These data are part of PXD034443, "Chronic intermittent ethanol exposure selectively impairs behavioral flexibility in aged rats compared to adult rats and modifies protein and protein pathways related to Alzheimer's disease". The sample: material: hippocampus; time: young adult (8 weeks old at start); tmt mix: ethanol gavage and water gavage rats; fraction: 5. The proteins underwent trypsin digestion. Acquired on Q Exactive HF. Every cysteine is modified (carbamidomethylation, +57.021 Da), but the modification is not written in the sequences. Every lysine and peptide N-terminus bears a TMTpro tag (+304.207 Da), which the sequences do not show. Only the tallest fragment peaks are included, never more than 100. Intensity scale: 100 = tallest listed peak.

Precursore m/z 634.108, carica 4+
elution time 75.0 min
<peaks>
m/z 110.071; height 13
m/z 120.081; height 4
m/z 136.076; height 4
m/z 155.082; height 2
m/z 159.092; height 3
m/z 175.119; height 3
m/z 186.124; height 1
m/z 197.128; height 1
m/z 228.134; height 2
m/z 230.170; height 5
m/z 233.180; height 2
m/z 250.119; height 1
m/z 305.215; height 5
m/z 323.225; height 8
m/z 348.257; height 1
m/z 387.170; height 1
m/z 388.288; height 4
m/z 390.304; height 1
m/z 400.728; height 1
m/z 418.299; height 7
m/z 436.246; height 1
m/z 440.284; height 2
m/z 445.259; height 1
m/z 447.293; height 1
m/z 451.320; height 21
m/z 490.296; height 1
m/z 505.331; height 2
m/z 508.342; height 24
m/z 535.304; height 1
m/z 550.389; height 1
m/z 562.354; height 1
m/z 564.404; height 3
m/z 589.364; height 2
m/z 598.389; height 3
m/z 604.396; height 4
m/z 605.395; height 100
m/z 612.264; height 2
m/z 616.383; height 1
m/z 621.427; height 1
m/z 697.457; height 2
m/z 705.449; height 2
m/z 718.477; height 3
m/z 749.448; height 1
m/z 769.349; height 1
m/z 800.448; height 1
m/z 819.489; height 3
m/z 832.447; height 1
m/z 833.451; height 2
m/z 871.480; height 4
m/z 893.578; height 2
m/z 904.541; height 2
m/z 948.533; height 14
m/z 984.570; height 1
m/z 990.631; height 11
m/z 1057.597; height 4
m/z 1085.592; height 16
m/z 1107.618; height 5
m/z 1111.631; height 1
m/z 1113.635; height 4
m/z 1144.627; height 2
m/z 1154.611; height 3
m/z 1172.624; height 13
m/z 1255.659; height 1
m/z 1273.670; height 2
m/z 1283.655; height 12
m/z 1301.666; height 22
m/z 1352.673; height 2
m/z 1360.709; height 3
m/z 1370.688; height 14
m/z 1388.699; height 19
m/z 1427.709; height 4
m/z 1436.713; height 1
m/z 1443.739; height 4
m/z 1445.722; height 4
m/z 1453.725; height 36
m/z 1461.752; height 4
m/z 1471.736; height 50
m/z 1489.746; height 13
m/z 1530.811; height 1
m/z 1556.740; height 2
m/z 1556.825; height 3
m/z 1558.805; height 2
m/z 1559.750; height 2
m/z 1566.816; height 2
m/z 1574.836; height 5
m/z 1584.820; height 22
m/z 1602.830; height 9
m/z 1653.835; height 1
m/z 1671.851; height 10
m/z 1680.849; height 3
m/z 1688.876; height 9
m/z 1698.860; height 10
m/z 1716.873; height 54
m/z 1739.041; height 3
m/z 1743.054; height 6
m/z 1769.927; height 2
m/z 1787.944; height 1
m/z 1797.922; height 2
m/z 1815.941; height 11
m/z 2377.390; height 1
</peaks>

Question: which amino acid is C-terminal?
K (lysine).

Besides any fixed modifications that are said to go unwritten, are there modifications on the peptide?
No reportable modification.

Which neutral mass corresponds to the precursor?
Using (m/z − 1.00728) × 4, the mass is 2532.403 Da.

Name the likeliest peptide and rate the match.
ISVTNEHSESTLNVLPGK 0.99

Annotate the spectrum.
451.320 y1 +K, 508.342 y2 +G, 605.395 y3 +P, 718.477 y4 +L, 418.299 b1 +I, 505.331 b2 +S, 604.396 b3 +V, 705.449 b4 +T, 819.489 b5 +N, 948.533 b6 +E, 1085.592 b7 +H, 1172.624 b8 +S, 1301.666 b9 +E, 1388.699 b10 +S, 1489.746 b11 +T, 1602.830 b12 +L, 1716.873 b13 +N, 1815.941 b14 +V, 1154.611 b8-H2O, 1283.655 b9-H2O, 1370.688 b10-H2O, 1471.736 b11-H2O, 1584.820 b12-H2O, 1698.860 b13-H2O, 1797.922 b14-H2O, 390.304 a1, 1057.597 a7, 1144.627 a8, 1273.670 a9, 1360.709 a10, 1461.752 a11, 1574.836 a12, 1688.876 a13, 1787.944 a14, 155.082 internal-PG, 228.134 internal-LN, 440.284 internal-LNVL, 110.071 Imm-H, 305.215 whole tag

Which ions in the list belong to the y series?
y1, y2, y3 and y4.

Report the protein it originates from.
Phosphatidylinositol 4-kinase alpha (Pi4ka, O08662), residues 532 to 549.

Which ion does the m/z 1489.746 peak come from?
The peak at m/z 1489.746 is the ion b11, which here means the first 11 residues (ISVTNEHSEST), charge 1+.

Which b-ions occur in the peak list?
b1, b2, b3, b4, b5, b6, b7, b8, b9, b10, b11, b12, b13 and b14.